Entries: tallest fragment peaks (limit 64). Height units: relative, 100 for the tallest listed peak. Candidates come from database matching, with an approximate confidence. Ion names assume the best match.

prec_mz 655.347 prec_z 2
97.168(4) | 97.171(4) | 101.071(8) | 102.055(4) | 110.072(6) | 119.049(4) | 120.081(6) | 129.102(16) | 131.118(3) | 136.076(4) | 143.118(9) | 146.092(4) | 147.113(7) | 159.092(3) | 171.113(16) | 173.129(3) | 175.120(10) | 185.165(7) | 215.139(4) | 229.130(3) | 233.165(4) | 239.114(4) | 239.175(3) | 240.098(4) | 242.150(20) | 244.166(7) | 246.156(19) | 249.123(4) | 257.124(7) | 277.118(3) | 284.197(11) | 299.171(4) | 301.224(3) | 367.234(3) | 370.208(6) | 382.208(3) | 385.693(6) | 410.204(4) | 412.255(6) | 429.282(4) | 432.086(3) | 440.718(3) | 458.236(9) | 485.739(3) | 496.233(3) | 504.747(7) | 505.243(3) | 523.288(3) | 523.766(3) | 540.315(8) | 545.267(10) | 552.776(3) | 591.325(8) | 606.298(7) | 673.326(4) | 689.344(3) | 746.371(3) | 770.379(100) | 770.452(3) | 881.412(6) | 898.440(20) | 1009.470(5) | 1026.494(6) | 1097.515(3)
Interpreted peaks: {"175.120": "y1 +R", "246.156": "y2 +A", "458.236": "y4 +PD", "545.267": "y5 +S", "673.326": "y6 +Q", "770.379": "y7 +P", "385.693": "y7 2+", "898.440": "y8 +Q", "1026.494": "y9 +Q", "171.113": "b2 +GL", "284.197": "b3 +L", "412.255": "b4 +Q", "540.315": "b5 +Q", "229.130": "y2-NH3", "881.412": "y8-NH3", "440.718": "y8-H2O 2+", "1009.470": "y9-NH3", "504.747": "y9-H2O 2+", "505.243": "y9-NH3 2+", "523.288": "b5-NH3", "143.118": "a2", "242.150": "int. LQ", "257.124": "int. QQ", "370.208": "int. LQQ", "410.204": "int. PQSP", "101.071": "imm Q"}
Potential peptides:
- GLLQQPQSPDAR (confidence 99%)
Mods: none
Calculated mass: 1308.6786 Da
Share of listed intensity explained: 65%
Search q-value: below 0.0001
Protein: Protein xmas (xmas, Q9U3V9)
Position in protein: 928-939
Organism: Drosophila melanogaster
Precursor neutral mass: 1308.679 Da
Stretches of unproven order: G1-L2, P9-D10

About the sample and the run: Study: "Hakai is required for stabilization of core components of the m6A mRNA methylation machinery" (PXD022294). Organism(s): Drosophila melanogaster. Sample details: strain: S2R+; material: cells; genotype: control knockdown (lacZ dsRNA). Digestion protease: trypsin. The peptide ions were fragmented by HCD; the mass spectrometer was Q Exactive Plus.